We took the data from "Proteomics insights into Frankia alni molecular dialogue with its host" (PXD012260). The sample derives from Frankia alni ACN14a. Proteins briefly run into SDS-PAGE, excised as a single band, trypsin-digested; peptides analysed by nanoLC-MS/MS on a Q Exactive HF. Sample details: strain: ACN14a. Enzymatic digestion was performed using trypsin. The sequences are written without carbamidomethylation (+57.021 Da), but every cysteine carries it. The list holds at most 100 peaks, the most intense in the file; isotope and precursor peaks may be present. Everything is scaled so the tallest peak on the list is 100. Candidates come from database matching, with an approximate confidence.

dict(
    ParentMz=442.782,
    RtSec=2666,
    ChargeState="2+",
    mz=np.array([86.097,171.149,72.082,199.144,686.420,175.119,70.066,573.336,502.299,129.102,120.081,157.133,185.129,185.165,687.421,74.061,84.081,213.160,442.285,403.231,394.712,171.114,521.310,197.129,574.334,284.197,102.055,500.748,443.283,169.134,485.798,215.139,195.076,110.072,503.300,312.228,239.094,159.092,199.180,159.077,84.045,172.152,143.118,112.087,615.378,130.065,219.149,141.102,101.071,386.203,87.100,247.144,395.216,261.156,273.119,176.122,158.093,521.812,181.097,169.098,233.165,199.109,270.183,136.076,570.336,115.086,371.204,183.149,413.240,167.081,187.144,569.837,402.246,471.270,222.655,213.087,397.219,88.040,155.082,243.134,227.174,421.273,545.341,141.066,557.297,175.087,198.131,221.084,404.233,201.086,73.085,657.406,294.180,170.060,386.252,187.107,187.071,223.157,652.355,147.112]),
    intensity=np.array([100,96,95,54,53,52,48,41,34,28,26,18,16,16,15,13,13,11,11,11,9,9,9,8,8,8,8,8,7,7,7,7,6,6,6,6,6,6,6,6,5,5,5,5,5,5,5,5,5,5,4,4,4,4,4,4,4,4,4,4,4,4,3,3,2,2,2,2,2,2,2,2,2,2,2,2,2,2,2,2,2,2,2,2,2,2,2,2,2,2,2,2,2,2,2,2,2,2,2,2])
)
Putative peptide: VVLAVLDR, near certain
Modified residues: none; Calculated mass: 883.5491 Da; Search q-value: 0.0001; Protein's organism: Frankia alni; Observed mass: 883.549 Da; Order taken from the database: L6-D7
Matched peaks:
  72.08 imm V
  73.09 imm V iso1
  86.10 imm L/I
  87.10 imm L/I iso1
  88.04 imm D
  112.09 imm R-17
  143.12 internal AV-28
  157.13 internal LA-28
  158.09 y1-17
  171.11 internal AV
  171.15 a2
  172.15 a2 iso1
  175.12 y1
  176.12 y1 iso1
  185.13 internal LA
  185.17 internal VL-28
  199.14 b2
  213.16 internal VL
  273.12 y2-17
  284.20 internal VLA
  312.23 b3
  386.20 y3-17
  403.23 y3
  404.23 y3 iso1
  502.30 y4
  503.30 y4 iso1
  573.34 y5
  574.33 y5 iso1
  686.42 y6
  687.42 y6 iso1